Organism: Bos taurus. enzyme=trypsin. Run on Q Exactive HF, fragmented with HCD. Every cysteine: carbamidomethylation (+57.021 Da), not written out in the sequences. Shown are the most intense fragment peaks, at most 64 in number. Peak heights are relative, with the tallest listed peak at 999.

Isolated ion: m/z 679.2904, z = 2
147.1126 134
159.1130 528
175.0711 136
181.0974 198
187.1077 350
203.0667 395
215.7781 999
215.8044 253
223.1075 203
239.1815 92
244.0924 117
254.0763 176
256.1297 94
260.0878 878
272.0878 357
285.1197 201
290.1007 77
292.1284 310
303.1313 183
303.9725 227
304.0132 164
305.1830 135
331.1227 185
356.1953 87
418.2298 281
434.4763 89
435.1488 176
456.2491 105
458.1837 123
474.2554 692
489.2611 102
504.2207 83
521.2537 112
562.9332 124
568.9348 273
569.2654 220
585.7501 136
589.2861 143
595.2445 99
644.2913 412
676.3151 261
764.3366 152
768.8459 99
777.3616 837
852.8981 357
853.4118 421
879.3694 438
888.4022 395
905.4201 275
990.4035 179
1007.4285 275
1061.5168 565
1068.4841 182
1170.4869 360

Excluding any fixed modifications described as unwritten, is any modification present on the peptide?
Negative.

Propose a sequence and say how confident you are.
- DSSYQTSDPTEK - 99%

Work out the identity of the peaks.
- y(1), 147.1126
- y(4), 474.2554
- y(5), 589.2861
- y(6), 676.3151
- y(7), 777.3616
- y(8), 905.4201
- y(9), 1068.4841
- b(2), 203.0667
- b(3), 290.1007
- y(4)-H2O, 456.2491
- y(8)-NH3, 888.4022
- b(3)-H2O, 272.0878
- b(4)-H2O, 435.1488
- a(2), 175.0711

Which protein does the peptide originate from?
Brain enriched myelin associated protein 1 (BCAS1, A0A3Q1LQB6), residues 494 to 505.

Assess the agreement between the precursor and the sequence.
The calculated m/z equals 679.2913; accordingly, the error equals -1.4 ppm.

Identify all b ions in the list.
b2 and b3.